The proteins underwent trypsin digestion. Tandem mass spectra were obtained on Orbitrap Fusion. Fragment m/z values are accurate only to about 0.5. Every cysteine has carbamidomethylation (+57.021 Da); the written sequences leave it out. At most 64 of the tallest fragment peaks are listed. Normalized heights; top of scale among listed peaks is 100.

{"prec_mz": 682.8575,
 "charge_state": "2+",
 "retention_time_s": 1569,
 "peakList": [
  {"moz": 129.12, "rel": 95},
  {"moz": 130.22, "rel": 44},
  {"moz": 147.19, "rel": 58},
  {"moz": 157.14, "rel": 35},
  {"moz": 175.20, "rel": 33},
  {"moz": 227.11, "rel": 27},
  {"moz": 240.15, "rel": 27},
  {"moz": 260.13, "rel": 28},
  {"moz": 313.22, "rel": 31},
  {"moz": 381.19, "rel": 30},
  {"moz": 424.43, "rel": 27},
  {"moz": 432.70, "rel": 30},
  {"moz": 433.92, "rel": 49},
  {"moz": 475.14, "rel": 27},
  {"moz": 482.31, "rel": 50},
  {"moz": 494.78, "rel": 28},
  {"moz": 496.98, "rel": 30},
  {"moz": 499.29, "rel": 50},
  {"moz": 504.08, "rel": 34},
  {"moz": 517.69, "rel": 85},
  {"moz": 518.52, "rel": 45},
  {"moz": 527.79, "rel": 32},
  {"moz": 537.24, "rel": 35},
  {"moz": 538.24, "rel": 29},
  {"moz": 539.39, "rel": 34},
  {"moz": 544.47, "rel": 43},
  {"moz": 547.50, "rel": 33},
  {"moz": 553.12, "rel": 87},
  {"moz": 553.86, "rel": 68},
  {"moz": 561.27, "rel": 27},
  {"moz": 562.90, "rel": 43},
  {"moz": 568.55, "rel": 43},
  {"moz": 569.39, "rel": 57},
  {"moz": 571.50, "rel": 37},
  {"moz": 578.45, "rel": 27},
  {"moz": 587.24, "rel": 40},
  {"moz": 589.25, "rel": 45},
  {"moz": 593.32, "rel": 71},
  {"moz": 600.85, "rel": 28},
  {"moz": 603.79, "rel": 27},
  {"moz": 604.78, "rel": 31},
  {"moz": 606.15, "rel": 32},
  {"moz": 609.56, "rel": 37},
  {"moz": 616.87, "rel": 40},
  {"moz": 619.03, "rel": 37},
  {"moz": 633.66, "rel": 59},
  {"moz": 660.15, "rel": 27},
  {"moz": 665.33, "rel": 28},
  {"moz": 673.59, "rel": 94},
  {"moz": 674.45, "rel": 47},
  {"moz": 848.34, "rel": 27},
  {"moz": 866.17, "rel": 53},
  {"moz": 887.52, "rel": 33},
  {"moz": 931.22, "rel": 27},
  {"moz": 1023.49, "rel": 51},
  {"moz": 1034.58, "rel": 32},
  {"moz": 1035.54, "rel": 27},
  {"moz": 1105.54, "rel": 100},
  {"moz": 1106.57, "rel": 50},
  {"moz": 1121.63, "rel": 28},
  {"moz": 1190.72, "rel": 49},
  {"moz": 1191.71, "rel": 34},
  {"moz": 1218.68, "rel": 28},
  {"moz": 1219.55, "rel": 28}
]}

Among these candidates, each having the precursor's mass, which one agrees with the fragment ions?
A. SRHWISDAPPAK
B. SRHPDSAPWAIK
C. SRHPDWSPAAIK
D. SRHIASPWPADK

Option: C; peptide: SRHPDWSPAAIK. Matching the b and y ions to the spectrum gives 6 for A, 15 for B, 17 for C and 7 for D.

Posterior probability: 0.99
Ion assignments:
m/z 147.19: y1
m/z 260.13: y2
m/z 499.29: y5
m/z 887.52: y8
m/z 1121.63: y10
m/z 561.27: y10²⁺
m/z 381.19: b3
m/z 593.32: b5
m/z 1034.58: b9
m/z 1105.54: b10
m/z 1218.68: b11
m/z 129.12: y1-H2O
m/z 313.22: y3-H2O
m/z 227.11: b2-NH3
m/z 848.34: b7-H2O
m/z 673.59: precursor-H2O²⁺
m/z 1035.54: b9 iso1
m/z 1106.57: b10 iso1